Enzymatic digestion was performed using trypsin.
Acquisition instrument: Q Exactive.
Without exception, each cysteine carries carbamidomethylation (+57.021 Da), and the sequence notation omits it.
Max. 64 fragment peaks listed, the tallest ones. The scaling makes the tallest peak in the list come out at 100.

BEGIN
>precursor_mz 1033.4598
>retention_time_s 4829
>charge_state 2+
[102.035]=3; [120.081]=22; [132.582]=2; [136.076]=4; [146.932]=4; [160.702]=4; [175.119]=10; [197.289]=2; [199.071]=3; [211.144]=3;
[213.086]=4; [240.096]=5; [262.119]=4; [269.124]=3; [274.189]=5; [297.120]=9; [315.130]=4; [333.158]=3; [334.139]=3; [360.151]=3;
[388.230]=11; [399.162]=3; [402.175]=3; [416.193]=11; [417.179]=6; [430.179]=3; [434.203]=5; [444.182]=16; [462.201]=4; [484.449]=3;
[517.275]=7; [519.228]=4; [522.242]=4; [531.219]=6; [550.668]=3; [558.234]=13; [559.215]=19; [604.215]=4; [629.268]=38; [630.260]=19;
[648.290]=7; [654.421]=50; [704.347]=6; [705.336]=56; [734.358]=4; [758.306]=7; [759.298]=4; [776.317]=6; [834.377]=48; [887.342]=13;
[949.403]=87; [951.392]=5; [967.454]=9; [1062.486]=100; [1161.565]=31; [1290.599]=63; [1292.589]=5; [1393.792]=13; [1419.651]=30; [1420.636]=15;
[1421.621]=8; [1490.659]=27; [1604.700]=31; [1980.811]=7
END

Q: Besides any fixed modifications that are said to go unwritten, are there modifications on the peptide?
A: No modification to report.

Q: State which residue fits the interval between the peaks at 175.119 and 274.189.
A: Gap of 99.070 observed, consistent with residue mass 99.068 for valine (V).

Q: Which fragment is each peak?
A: 1062.486 (y_9); 949.403 (y_8); 1290.599 (y_11); 705.336 (y_6); 834.377 (y_7); 629.268 (b_7-H2O); 1161.565 (y_10); 1604.700 (y_14); 1419.651 (y_12); 1490.659 (y_13); 120.081 (immonium F); 630.260 (b_7-NH3); 559.215 (b_6-NH3); 444.182 (b_5-H2O); 558.234 (b_6-H2O); 887.342 (b_9-H2O); 388.230 (y_3); 175.119 (y_1); 297.120 (b_4-H2O); 517.275 (y_4); 758.306 (b_8-H2O); 776.317 (b_8); 274.189 (y_2); 240.096 (b_3-H2O); 434.203 (a_5); 759.298 (b_8-NH3); 462.201 (b_5); 315.130 (b_4); 262.119 (internal-FN); 333.158 (internal-FNA)

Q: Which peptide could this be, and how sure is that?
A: EGAGFNAEEVIDEGMENVR
Posterior probability: 0.99
Could also be: n/a

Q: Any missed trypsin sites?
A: No, none.

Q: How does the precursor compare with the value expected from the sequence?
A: From the calculated m/z, 1033.4602, an error of -0.4 ppm follows.

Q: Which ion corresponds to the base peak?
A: The ion y_9 accounts for m/z 1062.486: the last 9 residues (IDEGMENVR), charge 1+.